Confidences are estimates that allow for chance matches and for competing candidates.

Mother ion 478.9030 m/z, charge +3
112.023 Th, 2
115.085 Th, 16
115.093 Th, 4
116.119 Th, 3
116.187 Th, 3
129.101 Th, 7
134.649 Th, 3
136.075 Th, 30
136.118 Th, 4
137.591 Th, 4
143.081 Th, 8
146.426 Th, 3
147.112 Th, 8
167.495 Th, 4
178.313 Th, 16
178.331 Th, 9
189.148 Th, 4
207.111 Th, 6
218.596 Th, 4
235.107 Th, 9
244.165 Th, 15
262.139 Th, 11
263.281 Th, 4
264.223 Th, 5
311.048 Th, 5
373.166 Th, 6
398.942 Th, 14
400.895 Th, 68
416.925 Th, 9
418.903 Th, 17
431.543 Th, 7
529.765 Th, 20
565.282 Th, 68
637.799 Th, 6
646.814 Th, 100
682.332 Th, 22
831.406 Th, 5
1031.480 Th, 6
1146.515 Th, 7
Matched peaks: 115.085: a2, 129.101: y1-H2O, 136.075: immonium Y, 143.081: b2, 147.112: y1, 207.111: int AY-CO, 235.107: int AY, 262.139: y2, 373.166: y3-H2O, 431.543: y12+++, 529.765: y10++, 565.282: y11++, 637.799: y12-H2O++, 646.814: y12++, 682.332: y13++, 831.406: b8
Putative peptide: AAYANRPSAAAEDK
Posterior probability: 0.99
Close rivals: none found
Molecular formula: C60H95N19O22
Theoretical neutral mass: 1433.6899 Da
Mass error: -1.9 ppm
Backbone bonds with an ion: 7 of 13
Species: Rhodotorula toruloides
Neutral mass: 1433.687 Da
Stretches of unproven order: N5-S8, A9-E12

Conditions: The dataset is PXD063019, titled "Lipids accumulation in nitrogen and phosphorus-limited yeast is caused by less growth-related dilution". The study covers Yarrowia lipolytica and Rhodotorula toruloides. Sample details: strain: IFO0880; material: cells; method: label-free data-dependent acquisition, Orbitrap Fusion Lumos. The enzyme used for digestion was trypsin. The spectra were recorded with HCD fragmentation.